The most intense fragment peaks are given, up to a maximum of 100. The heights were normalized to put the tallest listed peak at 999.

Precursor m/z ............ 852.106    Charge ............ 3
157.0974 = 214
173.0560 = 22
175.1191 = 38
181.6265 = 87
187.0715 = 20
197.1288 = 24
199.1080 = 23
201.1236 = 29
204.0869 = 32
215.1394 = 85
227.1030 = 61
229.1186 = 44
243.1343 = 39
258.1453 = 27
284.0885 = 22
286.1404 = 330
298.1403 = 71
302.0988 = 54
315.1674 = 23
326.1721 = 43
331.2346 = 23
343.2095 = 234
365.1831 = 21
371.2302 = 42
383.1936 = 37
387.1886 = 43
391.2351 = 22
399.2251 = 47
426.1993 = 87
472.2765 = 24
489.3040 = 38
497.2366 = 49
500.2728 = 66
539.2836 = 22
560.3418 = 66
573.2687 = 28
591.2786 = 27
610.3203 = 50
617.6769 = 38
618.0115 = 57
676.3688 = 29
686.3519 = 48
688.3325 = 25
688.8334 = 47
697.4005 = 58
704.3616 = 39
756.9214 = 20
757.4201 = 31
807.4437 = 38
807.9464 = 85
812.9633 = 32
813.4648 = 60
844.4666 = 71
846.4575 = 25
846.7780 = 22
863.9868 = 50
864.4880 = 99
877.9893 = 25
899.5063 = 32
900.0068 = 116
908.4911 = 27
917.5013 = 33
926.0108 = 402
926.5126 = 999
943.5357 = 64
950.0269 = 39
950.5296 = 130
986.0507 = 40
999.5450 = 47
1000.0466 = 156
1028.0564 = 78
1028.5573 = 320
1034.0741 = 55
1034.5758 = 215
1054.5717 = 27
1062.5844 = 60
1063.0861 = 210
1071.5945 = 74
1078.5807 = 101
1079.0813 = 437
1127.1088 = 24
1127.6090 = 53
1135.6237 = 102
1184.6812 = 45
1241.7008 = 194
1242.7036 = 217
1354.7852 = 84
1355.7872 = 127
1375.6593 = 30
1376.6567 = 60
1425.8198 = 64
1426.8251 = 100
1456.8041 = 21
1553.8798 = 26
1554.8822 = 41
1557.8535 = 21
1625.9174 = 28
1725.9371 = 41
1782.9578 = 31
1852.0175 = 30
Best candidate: DGEEGPATALTFLYLPRPPADPAR
Estimated confidence: 90%
Cleavages seen: 11 of 23 | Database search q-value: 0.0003 | Species: Cricetulus griseus
Explained peaks:
- b2+, 173.0560
- y1+, 175.1191
- b3-H2O+, 284.0885
- b3+, 302.0988
- y3+, 343.2095
- y13++, 756.9214
- y13++ M+1, 757.4201
- y14++, 807.4437
- y15++, 863.9868
- y15++ M+1, 864.4880
- y16++, 899.5063
- y17++, 950.0269
- y19++, 1034.0741
- y20++, 1062.5844
- y21++, 1127.1088
- y21++ M+1, 1127.6090
Likely co-fragmented peptide: GVEITGFPEAQALGLQVFHAGTALK (3+), giving b2+ 157.0974, b3+ 286.1404, y3+ 331.2346, b4+ 399.2251, y5+ 489.3040, b5+ 500.2728, y6+ 560.3418, y7+ 697.4005, b7+ 704.3616, y8+ 844.4666, y9+ 943.5357, y10+ 1071.5945, y11+ 1184.6812, y12+ 1241.7008, y13+ 1354.7852, y14+ 1425.8198, y15+ 1553.8798

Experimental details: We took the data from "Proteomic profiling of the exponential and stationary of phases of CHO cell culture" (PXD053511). Species: Cricetulus griseus. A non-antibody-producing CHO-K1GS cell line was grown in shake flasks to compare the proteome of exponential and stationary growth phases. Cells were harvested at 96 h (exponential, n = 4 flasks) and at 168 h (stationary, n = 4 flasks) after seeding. Cleaved with trypsin. Acquisition: HCD on Orbitrap Eclipse.